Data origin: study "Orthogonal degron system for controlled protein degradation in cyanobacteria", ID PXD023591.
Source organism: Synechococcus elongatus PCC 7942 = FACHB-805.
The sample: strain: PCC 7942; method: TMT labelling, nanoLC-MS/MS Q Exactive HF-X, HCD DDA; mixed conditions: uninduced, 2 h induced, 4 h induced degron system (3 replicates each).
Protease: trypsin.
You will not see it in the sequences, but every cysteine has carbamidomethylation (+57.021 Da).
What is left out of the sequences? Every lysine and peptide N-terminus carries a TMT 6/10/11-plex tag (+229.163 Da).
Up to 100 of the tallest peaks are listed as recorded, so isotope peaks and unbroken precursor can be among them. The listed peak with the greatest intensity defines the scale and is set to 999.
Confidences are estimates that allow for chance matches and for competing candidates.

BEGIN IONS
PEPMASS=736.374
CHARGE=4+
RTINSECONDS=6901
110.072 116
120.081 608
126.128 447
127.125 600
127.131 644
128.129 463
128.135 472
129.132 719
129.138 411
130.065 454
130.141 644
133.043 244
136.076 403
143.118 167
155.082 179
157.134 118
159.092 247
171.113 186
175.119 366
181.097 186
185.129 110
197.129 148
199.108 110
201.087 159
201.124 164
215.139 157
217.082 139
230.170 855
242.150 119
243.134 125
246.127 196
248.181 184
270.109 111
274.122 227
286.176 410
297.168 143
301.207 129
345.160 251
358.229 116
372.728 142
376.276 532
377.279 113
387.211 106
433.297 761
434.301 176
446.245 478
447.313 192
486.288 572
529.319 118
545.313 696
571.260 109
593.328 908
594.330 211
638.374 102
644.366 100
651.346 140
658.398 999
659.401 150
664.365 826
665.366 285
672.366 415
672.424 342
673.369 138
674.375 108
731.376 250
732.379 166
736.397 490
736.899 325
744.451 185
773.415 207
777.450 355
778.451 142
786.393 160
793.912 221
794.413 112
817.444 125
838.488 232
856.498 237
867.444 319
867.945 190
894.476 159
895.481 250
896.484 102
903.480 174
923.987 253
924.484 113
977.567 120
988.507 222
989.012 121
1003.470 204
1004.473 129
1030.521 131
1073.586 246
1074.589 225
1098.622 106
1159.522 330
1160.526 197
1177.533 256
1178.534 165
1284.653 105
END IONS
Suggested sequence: AGQWTDDSSMALCLAESLLACGK (very likely, 90%)
Chemical formula: C119[13C]8H206N30[15N]2O41S3
Matched intensity: 49%
Bonds covered: 13 of 22
Organism: Synechococcus elongatus
Precursor neutral mass: 2941.467 Da
Order not fixed by the main ion series: M10-E16, S17-L18
Interpreted peaks:
593.328,y3
230.170,tag ion
664.365,y4
433.297,y2
129.132,tag reporter
127.131,tag reporter
130.141,tag reporter
127.125,tag reporter
486.288,b3
376.276,y1
128.135,tag reporter
128.129,tag reporter
126.128,tag reporter
672.366,b4
129.138,tag reporter
777.450,y5
1159.522,b9-H2O
665.366,y4 iso1
1177.533,b9
345.160,int ALC
159.092,W immonium
133.043,C(cam) immonium
594.330,y3 iso1
773.415,b5
1003.470,b7
1160.526,b9-H2O iso1
434.301,y2 iso1
1178.534,b9 iso1
297.168,y3++
778.451,y5 iso1
673.369,b4 iso1
301.207,b1
1004.473,b7 iso1
977.567,y7
358.229,b2
377.279,y1 iso1
674.375,b4 iso2